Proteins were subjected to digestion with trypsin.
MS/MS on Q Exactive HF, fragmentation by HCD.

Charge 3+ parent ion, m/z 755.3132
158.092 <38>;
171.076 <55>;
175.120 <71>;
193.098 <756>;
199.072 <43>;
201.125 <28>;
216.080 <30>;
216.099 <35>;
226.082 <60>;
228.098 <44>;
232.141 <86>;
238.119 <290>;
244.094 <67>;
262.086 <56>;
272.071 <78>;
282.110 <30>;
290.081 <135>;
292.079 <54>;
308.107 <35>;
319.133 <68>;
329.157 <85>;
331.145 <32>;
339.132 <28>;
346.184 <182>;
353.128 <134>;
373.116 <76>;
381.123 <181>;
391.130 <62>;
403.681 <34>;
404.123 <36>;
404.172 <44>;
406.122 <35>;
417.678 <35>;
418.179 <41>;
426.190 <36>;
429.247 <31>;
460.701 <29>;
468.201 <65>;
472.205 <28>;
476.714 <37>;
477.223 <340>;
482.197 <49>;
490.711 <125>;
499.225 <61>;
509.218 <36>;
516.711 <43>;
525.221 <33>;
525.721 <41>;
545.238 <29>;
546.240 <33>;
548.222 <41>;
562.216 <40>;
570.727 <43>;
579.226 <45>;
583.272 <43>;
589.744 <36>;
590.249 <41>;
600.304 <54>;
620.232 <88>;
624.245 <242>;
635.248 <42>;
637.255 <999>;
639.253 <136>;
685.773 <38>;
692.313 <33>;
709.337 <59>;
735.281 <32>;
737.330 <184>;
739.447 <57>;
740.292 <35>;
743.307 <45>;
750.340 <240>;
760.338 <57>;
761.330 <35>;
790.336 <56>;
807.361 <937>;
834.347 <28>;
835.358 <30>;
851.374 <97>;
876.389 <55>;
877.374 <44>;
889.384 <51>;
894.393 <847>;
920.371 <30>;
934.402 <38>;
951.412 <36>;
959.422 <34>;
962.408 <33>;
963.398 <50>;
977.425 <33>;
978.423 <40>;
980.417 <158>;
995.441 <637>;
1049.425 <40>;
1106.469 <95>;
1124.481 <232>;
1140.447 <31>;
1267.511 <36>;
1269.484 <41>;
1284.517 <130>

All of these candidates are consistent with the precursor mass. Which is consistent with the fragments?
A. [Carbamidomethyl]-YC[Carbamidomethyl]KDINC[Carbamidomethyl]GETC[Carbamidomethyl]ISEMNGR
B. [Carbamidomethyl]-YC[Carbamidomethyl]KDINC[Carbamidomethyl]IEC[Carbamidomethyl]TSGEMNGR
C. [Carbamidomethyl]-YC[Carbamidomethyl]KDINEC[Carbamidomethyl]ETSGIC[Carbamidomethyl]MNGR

[Carbamidomethyl]-YC[Carbamidomethyl]KDINEC[Carbamidomethyl]ETSGIC[Carbamidomethyl]MNGR, listed as C.

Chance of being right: 85%
Ion assignments: 175.120 y1; 232.141 y2; 346.184 y3; 477.223 y4; 637.255 y5; 319.133 y5^2; 750.340 y6; 807.361 y7; 894.393 y8; 995.441 y9; 1124.481 y10; 1284.517 y11; 381.123 b2; 509.218 b3; 624.245 b4; 737.330 b5; 851.374 b6; 426.190 b6^2; 980.417 b7; 490.711 b7^2; 1140.447 b8; 570.727 b8^2; 1269.484 b9; 635.248 b9^2; 685.773 b10^2; 158.092 y1-NH3; 329.157 y3-NH3; 620.232 y5-NH3; 790.336 y7-NH3; 876.389 y8-H2O; 877.374 y8-NH3; 977.425 y9-H2O; 978.423 y9-NH3; 1106.469 y10-H2O; 834.347 b6-NH3; 417.678 b6-NH3^2; 962.408 b7-H2O; 963.398 b7-NH3; 482.197 b7-NH3^2; 562.216 b8-NH3^2; 193.098 a1; 353.128 a2; 709.337 a5; 216.099 int NE-CO; 226.082 int NE-H2O; 244.094 int NE; 262.086 int EC[Carbamidomethyl]-CO; 272.071 int EC[Carbamidomethyl]-H2O; 290.081 int EC[Carbamidomethyl]; 292.079 int C[Carbamidomethyl]M; 331.145 int GIC[Carbamidomethyl]; 373.116 int C[Carbamidomethyl]ET-H2O; 391.130 int C[Carbamidomethyl]ET; 404.123 int NEC[Carbamidomethyl]; 406.122 int C[Carbamidomethyl]MN; 418.179 int SGIC[Carbamidomethyl]; 472.205 int DINE